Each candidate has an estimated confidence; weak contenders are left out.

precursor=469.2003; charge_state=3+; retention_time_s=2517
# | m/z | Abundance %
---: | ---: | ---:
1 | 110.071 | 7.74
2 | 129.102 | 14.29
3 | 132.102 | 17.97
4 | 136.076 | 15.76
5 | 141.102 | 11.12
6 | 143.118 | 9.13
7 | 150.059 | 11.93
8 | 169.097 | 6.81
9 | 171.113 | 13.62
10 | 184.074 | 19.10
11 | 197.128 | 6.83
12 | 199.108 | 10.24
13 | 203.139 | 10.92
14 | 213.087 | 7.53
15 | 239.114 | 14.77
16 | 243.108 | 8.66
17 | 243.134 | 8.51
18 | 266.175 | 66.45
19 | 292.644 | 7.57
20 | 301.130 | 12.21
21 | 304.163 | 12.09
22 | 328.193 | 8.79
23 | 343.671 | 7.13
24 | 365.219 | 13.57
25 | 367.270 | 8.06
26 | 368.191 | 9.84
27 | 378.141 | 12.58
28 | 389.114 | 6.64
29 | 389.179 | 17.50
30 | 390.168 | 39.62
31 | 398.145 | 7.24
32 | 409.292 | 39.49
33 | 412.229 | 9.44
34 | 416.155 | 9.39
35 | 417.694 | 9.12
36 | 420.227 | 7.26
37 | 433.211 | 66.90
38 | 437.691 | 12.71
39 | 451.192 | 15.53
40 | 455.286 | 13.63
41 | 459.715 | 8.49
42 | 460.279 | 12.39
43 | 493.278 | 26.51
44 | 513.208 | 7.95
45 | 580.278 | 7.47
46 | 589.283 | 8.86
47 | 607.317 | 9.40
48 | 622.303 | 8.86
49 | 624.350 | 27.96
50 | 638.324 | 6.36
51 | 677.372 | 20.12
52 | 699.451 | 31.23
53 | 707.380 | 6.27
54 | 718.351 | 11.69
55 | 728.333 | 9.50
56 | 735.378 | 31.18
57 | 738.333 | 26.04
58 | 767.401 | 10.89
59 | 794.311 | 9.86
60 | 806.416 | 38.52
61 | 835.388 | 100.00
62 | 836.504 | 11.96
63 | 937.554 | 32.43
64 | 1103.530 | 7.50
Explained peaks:
- 150.059: y(1)
- 794.311: y(6)
- 301.130: b(2)
- 416.155: b(3)
- 513.208: b(4)
- 398.145: b(3)-H2O
- 110.071: Imm-H
- 136.076: Imm-Y
Best hit: YHDPVYEHNTM
Confidence: 0.90
Mods: none
Mass error: +1.6 ppm
Matched intensity: 8%
Bond coverage: 5 of 10
Protein match: ETS translocation variant 1 (ETV1, P50549)
Organism: Homo sapiens
Neutral mass: 1404.579 Da
Stretches of unproven order: Y1-H2, Y6-T10
Further peaks fit a co-eluting peptide: APPVQNQAL (2+), giving y(1) 132.102, b(2) 169.097, y(2) 203.139, b(4) 365.219, b(5) 493.278, b(6) 607.317, b(7) 735.378, b(8) 806.416

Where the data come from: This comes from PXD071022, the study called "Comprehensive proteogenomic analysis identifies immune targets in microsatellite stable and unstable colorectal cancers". Sample from Homo sapiens. Conditions of this sample: material: primary tumor tissue (colon); clinical group: colorectal adenocarcinoma; extract: HLA class I peptides (W6/32 immunoprecipitation). Proteolytic digestion was not part of the sample preparation. Data were collected on Orbitrap Ascend.